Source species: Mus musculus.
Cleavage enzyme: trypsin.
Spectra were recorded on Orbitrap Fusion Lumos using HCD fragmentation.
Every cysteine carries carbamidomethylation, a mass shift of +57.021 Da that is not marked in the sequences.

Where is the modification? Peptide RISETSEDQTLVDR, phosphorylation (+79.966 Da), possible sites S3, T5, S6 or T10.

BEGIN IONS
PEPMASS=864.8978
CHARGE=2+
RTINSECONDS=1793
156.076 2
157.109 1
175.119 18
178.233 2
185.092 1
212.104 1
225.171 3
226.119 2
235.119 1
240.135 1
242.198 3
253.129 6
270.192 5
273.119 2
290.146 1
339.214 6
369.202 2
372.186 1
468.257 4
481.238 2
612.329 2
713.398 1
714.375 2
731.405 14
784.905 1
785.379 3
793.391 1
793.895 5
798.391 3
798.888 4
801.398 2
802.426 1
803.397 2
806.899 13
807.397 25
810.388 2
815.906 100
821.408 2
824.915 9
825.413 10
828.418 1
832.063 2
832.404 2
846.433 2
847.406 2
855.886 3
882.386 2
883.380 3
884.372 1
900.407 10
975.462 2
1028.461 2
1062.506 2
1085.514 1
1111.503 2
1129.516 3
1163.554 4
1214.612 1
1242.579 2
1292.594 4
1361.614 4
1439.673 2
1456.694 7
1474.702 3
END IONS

The modification is on S3: RIS[+79.9663]ETSEDQTLVDR. With the modification on S3 there is a fit to y10 at 1163.554 and y11 at 1292.594; with it on T5 there is not. S3 accounts for y9 at 1062.506, y10 at 1163.554 and y11 at 1292.594, which S6 cannot do. Ion evidence (y6 at 731.405, y10 at 1163.554 and y11 at 1292.594) fits S3, not T10.

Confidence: 99%
Annotated peaks:
ion	m/z
y1-H2O	157.109
y1	175.119
a2	242.198
b2	270.192
y2-NH3	273.119
y2	290.146
b3-H3PO4	339.214
y3-NH3	372.186
b4-H3PO4	468.257
y6-H2O	713.398
y6-NH3	714.375
y6	731.405
b7-H3PO4	785.379
prec-H3PO4(2+)	815.906
y7-H2O	828.418
y7	846.433
prec-H2O(2+)	855.886
b8-H3PO4	900.407
b9-H3PO4	1028.461
y9	1062.506
b10-H3PO4	1129.516
y10	1163.554
y11	1292.594
y12-H3PO4	1361.614
b13-H3PO4	1456.694
y13-H3PO4	1474.702